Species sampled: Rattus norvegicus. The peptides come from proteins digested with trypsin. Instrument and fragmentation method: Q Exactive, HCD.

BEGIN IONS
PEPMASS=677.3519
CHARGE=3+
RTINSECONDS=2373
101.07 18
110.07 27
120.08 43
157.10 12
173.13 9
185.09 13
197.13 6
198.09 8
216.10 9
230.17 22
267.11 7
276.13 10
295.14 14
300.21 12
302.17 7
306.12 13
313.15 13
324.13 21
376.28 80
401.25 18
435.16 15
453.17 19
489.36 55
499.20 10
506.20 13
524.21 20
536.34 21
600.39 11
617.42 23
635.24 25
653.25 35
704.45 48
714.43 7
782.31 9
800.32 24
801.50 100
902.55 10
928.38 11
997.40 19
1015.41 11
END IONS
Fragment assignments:
mz,ion
376.28,y1 +K[TMT6plex]
489.36,y2 +I
617.42,y3 +Q
704.45,y4 +S
801.50,y5 +P
401.25,y5^2
902.55,y6 +T
324.13,b3 +EGH
453.17,b4 +E
524.21,b5 +A
653.25,b6 +E
800.32,b7 +F
928.38,b8 +Q
1015.41,b9 +S
600.39,y3-17
306.12,b3-18
435.16,b4-18
506.20,b5-18
635.24,b6-18
782.31,b7-18
997.40,b9-18
499.20,b9-18^2
157.10,internal PS-28
185.09,internal PS
198.09,internal QS-18
216.10,internal QS
267.11,internal HE
276.13,internal FQ
295.14,internal PSQ-18
302.17,internal SLT
313.15,internal PSQ
101.07,immonium Q
110.07,immonium H
120.08,immonium F
230.17,cleaved tag
What it could be:
1. EGHEAEFQSLTPSQIK[TMT6plex] (prob. 99%)
Calculated mass: 2029.0319 Da; Precursor mass error: +1.0 ppm; Matched intensity: 93%; Bond coverage: 13 of 15; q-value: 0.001; From protein: Similar to human chromosome 1 open reading frame 198 (C19h1orf198, D3ZY47); Residues the ladder does not order: E1-H3